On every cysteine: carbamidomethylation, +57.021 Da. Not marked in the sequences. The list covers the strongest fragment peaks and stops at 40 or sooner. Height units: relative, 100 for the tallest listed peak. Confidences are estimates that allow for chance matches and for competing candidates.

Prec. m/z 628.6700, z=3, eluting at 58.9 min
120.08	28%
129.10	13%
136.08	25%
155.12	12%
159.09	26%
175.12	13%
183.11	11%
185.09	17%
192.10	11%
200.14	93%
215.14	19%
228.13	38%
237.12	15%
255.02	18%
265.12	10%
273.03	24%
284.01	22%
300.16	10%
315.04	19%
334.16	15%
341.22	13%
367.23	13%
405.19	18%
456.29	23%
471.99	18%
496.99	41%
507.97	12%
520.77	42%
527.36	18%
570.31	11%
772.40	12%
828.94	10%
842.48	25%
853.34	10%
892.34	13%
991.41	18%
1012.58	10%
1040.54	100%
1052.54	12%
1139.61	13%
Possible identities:
* NIIAFWVPEDKDIPAR (0.90)
Modified residues: none
Chemical formula: C88H134N22O24
Share of listed intensity explained: 52%
Bonds covered: 6 of 15
Species: Homo sapiens
Measured neutral mass: 1882.988 Da
What each peak is: [(175.12, "y1"), (456.29, "y4"), (1040.54, "y9"), (520.77, "y9^2+"), (1139.61, "y10"), (570.31, "y10^2+"), (772.40, "y13^2+"), (828.94, "y14^2+"), (228.13, "b2"), (341.22, "b3"), (200.14, "a2"), (334.16, "int. FW"), (405.19, "int. AFW"), (120.08, "Imm-F"), (159.09, "Imm-W")]

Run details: Species: Homo sapiens. MS/MS fragmentation: HCD.